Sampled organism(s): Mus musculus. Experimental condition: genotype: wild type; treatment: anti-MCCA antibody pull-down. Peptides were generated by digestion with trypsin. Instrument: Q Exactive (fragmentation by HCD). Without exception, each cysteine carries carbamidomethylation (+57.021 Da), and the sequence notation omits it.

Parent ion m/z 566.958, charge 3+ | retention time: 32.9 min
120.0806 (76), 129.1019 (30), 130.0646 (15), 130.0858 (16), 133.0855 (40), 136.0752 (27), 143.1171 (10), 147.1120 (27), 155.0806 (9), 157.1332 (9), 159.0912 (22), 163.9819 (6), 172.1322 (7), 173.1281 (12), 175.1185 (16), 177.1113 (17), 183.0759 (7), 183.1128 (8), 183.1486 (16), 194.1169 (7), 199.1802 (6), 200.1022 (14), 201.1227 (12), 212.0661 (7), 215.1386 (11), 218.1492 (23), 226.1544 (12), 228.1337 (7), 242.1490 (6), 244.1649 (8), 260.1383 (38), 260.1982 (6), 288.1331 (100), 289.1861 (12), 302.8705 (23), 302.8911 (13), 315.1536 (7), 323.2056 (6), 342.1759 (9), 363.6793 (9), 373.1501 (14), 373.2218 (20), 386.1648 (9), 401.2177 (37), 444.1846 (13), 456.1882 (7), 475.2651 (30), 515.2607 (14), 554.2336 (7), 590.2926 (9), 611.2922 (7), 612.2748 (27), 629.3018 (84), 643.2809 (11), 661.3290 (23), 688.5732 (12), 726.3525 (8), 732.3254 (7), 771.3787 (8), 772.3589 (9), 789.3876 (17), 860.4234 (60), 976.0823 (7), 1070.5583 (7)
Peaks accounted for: b2 (288.13); b5 (629.30); imm. F (120.08); y8 (860.42); a2 (260.14); b3 (401.22); y4 (475.27); y1-H2O (129.10); y1 (147.11); b5-NH3 (612.27); y6 (661.33); y2 (218.15); imm. W (159.09); a3 (373.22); y7 (789.39); y1-NH3 (130.09); internal ADW (373.15); internal AQ (200.10); b4 (515.26); internal ADWA (444.18); y2-NH3 (201.12); y3 (289.19); y5 (590.29); internal AQAD (386.16); y7-NH3 (772.36); internal INN (342.18); y7-H2O (771.38); b6 (726.35); internal IN (228.13); b5-H2O (611.29); y10 (1070.56)
Rank 1: [+26.0157]-NFINNPLAQADWAAK (high)
PTMs: an acetaldehyde adduct on the N-terminus
Intensity explained: 68%
Bond coverage: 13 of 14
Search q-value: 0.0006
Taxon: Mus musculus
Stretches of unproven order: N1-F2